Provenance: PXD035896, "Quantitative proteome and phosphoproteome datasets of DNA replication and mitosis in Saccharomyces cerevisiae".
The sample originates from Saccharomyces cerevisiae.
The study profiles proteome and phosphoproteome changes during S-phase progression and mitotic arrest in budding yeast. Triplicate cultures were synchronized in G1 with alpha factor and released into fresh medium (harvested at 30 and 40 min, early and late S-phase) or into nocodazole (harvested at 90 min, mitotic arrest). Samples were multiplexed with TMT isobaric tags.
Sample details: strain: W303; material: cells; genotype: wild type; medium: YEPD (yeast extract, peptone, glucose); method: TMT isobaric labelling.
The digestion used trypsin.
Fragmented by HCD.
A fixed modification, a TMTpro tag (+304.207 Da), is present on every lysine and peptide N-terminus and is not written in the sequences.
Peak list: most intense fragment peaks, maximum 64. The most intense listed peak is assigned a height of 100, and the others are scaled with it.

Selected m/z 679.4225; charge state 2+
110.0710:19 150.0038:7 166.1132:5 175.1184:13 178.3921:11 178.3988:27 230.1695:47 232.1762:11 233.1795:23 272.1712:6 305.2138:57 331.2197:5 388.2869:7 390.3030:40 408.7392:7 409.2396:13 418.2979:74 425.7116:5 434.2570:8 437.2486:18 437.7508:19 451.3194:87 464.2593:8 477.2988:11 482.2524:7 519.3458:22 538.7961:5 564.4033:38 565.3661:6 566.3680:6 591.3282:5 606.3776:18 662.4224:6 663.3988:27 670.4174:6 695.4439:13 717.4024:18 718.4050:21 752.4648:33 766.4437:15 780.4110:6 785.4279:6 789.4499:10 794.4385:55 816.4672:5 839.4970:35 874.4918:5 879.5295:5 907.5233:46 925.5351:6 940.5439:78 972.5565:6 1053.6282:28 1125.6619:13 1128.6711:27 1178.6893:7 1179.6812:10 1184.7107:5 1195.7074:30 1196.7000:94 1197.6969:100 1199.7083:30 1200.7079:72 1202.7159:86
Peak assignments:
451.32  y1
564.40  y2
695.44  y3
752.46  y4
839.50  y5
940.54  y6
418.30  b1
519.35  b2
606.38  b3
663.40  b4
794.44  b5
907.52  b6
390.30  a1
766.44  a5
879.53  a6
670.42  prec-H2O^2
305.21  intact tag
Sequence: ITSGMLK
Estimated probability: 99%
PTMs: only the fixed ones
Formula: C48[13C]14H110N10[15N]4O16S
Calculated mass: 1356.8296 Da
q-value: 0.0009
Organism: Saccharomyces cerevisiae